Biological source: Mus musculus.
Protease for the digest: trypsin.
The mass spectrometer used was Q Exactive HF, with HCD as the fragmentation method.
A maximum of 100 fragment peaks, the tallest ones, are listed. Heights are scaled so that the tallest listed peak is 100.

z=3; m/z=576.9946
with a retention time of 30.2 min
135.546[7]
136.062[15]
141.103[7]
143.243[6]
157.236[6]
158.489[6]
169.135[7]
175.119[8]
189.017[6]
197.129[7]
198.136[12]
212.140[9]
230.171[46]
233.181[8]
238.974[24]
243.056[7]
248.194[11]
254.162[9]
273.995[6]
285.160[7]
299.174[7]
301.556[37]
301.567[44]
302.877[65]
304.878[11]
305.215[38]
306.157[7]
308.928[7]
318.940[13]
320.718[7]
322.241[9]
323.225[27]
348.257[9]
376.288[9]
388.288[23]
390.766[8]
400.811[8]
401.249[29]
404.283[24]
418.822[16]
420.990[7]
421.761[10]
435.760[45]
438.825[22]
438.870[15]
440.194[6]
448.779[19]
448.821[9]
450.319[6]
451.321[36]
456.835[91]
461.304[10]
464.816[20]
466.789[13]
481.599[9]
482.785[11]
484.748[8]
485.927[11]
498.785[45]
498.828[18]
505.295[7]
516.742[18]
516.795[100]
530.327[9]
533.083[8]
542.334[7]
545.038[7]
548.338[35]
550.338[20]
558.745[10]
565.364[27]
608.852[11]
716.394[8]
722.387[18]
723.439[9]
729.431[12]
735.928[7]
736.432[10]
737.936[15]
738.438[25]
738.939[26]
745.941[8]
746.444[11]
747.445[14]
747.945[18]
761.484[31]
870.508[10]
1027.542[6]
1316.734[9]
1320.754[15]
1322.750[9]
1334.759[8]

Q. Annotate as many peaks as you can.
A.
451.321  y1
565.364  y2
761.484  y4
404.283  b1
461.304  b2
548.338  b3
401.249  b5++
484.748  b6++
542.334  y7-H3PO4++
530.327  b3-H2O
870.508  b6-H3PO4
435.760  b6-H3PO4++
376.288  a1
305.215  cleaved tag

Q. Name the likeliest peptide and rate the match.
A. [+304.2071]-VGSPRS[+79.9663]PVNK[+304.2071], very strong

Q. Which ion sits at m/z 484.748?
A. Peak at m/z 484.748, assigned b6++: the first 6 residues (VGSPRS), charge 2+.

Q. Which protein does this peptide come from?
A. Astrotactin-1 (Astn1, Q61137), residues 374 to 383.